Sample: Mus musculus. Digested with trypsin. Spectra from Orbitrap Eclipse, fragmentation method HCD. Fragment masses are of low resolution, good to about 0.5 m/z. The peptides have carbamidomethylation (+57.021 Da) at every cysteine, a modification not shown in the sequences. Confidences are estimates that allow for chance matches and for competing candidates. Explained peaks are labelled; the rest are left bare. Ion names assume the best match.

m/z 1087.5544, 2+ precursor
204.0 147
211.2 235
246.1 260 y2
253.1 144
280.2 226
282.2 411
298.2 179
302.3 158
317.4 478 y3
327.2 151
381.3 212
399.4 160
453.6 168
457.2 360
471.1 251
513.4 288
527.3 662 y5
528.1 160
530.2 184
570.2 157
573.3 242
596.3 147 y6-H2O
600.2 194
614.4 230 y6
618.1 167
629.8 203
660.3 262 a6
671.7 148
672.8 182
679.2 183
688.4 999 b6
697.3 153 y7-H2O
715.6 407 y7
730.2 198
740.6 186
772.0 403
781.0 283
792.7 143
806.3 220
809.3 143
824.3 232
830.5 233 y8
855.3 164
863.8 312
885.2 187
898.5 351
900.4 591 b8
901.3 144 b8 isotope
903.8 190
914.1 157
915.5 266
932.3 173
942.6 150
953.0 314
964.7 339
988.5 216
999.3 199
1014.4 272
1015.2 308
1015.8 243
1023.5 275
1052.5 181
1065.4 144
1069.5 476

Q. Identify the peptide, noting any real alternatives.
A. RVTFALPDDEAEDTSPLAVK
P(correct): 99%
Other possibilities: none

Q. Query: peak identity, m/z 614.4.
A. m/z 614.4 represents y6, namely the last 6 residues (SPLAVK), charge 1+.

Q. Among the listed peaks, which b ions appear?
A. b6 and b8.